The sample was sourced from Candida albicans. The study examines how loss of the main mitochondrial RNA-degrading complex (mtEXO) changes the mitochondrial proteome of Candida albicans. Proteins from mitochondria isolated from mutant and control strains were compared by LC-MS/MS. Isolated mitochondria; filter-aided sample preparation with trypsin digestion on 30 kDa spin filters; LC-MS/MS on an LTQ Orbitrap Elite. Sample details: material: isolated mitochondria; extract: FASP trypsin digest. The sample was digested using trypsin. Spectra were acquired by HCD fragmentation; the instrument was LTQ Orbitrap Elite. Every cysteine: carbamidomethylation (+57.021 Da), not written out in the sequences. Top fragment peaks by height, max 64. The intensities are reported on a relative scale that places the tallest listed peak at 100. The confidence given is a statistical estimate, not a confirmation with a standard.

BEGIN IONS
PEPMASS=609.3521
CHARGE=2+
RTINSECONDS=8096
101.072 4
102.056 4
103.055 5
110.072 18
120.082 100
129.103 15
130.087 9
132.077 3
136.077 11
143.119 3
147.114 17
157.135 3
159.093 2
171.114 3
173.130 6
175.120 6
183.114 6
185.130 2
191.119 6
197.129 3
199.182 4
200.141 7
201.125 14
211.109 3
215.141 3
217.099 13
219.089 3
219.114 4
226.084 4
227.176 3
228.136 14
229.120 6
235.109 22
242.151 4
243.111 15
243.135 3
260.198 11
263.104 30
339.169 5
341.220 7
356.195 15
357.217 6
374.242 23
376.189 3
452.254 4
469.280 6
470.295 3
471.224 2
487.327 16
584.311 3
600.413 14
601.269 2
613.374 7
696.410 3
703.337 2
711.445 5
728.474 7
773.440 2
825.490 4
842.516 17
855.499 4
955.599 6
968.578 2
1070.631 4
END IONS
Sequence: FDINQLINLK, 99%
Elemental formula: C56H92N14O16 | Monoisotopic mass: 1216.6816 Da | Explained intensity: 74% | Source protein: FG-nucleoporin (NUP49, A0A1D8PFQ0) | Protein positions: 331-340 | Protein's organism: Candida albicans | Order not fixed by the main ion series: none
Assigned peaks: y1 (147.11) | y2 (260.20) | y3 (374.24) | y4 (487.33) | y5 (600.41) | y6 (728.47) | y7 (842.52) | y8 (955.60) | y9 (1070.63) | b2 (263.10) | b3 (376.19) | y1-H2O (129.10) | y1-NH3 (130.09) | y3-NH3 (357.22) | y6-NH3 (711.45) | y7-NH3 (825.49) | b5-NH3 (601.27) | a2 (235.11) | int LI-CO (199.18) | int IN-CO (200.14) | int DI-CO (201.13) | int LI (227.18) | int IN (228.14) | int DI (229.12) | int QL (242.15) | int NQ (243.11) | int LIN (341.22) | int INQ (356.20) | int INQL (469.28) | int DINQ (471.22) | imm(Q) (101.07) | imm(F) (120.08)